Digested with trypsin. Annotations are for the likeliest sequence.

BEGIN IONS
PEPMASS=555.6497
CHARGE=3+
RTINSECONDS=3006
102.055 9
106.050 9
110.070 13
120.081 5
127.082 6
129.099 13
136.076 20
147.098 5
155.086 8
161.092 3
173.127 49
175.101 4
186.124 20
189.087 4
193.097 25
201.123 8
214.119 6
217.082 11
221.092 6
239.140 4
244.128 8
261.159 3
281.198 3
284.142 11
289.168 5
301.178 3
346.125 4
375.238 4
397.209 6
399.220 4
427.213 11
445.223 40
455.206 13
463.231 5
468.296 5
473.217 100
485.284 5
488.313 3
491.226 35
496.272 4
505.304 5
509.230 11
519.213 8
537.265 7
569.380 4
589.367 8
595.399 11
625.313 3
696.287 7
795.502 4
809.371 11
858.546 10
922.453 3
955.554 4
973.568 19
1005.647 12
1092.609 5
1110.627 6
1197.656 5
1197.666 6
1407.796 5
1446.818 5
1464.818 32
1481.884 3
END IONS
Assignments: 375.238 is y3 +SLR, 589.367 is y5 +TL, 858.546 is y8 +GLV, 973.568 is y9 +N[+0.9840], 1110.627 is y10 +H, 1197.656 is y11 +S, 1407.796 is y13 +PL, 1464.818 is y14 +G, 201.123 is b2 +SI, 955.554 is y9-H2O, 1092.609 is y10-H2O, 1446.818 is y14-H2O, 173.127 is a2, 110.070 is imm H
Suggested sequence: SIGPLSHN[+0.9840]GLVTLSLR
Estimated confidence: very strong
Next best: none found
Elemental formula: C73H125N21O23; Share of listed intensity explained: 25%; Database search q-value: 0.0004; Precursor neutral mass: 1663.927 Da